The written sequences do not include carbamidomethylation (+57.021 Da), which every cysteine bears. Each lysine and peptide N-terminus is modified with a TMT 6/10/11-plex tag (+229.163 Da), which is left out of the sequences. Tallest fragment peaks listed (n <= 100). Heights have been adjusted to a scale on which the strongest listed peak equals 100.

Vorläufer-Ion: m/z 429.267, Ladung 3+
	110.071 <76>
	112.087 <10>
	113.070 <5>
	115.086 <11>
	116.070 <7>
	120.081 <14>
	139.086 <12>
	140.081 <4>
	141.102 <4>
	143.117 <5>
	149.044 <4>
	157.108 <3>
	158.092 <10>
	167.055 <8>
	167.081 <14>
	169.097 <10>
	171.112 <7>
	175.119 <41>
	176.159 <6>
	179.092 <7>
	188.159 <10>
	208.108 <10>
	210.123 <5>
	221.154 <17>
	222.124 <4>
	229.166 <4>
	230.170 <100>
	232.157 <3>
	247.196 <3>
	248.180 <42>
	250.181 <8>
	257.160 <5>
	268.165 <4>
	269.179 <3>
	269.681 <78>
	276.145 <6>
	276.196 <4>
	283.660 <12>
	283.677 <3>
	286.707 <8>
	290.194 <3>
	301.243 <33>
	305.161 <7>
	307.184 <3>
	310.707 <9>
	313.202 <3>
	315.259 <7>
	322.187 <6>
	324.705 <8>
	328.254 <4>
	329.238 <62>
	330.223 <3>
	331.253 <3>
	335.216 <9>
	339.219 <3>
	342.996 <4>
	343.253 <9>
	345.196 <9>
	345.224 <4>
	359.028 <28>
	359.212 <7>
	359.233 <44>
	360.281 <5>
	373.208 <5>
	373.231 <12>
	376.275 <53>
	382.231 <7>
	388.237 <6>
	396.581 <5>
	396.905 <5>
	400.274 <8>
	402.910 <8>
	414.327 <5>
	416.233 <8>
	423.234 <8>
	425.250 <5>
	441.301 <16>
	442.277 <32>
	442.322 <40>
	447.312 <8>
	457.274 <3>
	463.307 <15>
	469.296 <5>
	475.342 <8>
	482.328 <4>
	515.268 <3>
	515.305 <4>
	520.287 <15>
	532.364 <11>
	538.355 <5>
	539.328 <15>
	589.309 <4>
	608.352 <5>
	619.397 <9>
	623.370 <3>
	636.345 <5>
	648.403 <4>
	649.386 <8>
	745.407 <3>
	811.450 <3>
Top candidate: VAS[-18.0106]PTSGVK (80%) or VASPT[-18.0106]SGVK (10%)
Localization is not certain.
Source protein: Insulin receptor substrate 2 (IRS2, Q9Y4H2) | Position in protein: 1098-1106 | Observed mass: 1284.779 Da
Ions assigned, taking the likeliest candidate: 230.170 [whole tag]; 301.243 [a(1)]; 329.238 [b(1)]; 376.275 [y(1)]; 400.274 [b(2)]; 441.301 [a(3)]; 469.296 [b(3)]; 475.342 [y(2)]; 532.364 [y(3)]; 619.397 [y(4)]; 649.386 [b(5)-H2O]; 811.450 [b(7)]

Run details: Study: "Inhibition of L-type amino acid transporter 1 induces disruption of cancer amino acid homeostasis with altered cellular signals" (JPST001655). Sampled organism(s): Homo sapiens. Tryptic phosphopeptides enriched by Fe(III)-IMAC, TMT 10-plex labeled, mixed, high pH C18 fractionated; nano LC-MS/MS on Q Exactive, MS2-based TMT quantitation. Sample conditions: material: biliary tract cancer cells; strain: KKU-213; time: 30 min; extract: Fe(III)-IMAC phosphopeptide enrichment. Proteolysis was carried out with trypsin. Which instrument? Q Exactive.